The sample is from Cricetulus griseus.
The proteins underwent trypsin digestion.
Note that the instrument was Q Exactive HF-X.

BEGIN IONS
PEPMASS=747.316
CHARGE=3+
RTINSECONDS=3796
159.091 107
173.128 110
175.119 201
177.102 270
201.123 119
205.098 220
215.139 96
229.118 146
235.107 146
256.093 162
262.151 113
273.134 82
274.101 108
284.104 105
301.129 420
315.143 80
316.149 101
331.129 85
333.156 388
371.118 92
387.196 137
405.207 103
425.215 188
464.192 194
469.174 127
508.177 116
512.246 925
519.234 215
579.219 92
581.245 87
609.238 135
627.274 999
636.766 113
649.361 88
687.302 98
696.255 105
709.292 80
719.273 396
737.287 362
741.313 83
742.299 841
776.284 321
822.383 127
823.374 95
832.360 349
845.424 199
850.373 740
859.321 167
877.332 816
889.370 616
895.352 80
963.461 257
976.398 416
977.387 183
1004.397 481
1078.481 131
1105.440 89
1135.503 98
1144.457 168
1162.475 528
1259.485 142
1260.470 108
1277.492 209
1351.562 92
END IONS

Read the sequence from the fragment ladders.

Taking the precursor at m/z 747.316 with its charge of 3+, we get a neutral mass of 2238.926 Da.

y ladder, starting at 19.018 for water plus a proton, read from the C-terminus:
y1 175.119: +156.101 = R
y2 262.151: +87.032 = S
y3 425.215: +163.064 = Y
y4 512.246: +87.031 = S
y5 627.274: +115.028 = perhaps D
y6 742.299: +115.025 = D
y7 889.370: +147.071 = F
y8 1004.397: +115.027 = D
y9 1105.440: +101.043 = T
y10 1162.475: +57.035 = G
y11 1277.492: +115.017 = D
From: last y ion; to: whole peptide (MH+); difference: 962.44 = unidentified residues

Reading the b ions from the N-terminus, with a proton (1.007) as the start:
b2 301.129: +300.122 = possibly H + Y, or N + W (order not shown)
b3 464.192: +163.063 = Y
b4 579.219: +115.027 = perhaps D
b6 737.287: +158.068 = possibly A + S, or G + T (order not shown)
b7 850.373: +113.086 = L/I
b8 963.461: +113.088 = L/I
b9 1078.481: +115.020 = D
b10 1135.503: +57.022 = G

Putting the steps together: [300.122 Da]Y[115.027 Da][158.068 Da]LLDGTDFD[115.028 Da]SYSR. This is not a full sequence. L stands for leucine or isoleucine, which have the same mass.

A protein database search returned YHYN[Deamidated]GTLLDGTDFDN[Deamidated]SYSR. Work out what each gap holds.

Gap 300.122 -> YH (300.122)
Gap 115.027 -> N[Deamidated] (115.027)
Gap 158.068 -> GT (158.069)
Gap 115.028 -> N[Deamidated] (115.027)
Total: 2238.934 Da calculated, 2238.926 Da from the precursor.

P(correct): 0.98
Peak assignments:
175.119	y1
262.151	y2
425.215	y3
512.246	y4
627.274	y5
742.299	y6
889.370	y7
1004.397	y8
1105.440	y9
1162.475	y10
1277.492	y11
301.129	b2
464.192	b3
579.219	b4
737.287	b6
850.373	b7
963.461	b8
1078.481	b9
1135.503	b10
1144.457	y10-H2O
1259.485	y11-H2O
1260.470	y11-NH3
719.273	b6-H2O
832.360	b7-H2O
273.134	a2
709.292	a6
822.383	a7
741.313	precursor-H2O+++
201.123	internal-LD-CO
215.139	internal-TL
229.118	internal-LD
256.093	internal-N[Deamidated]GT-H2O
274.101	internal-N[Deamidated]GT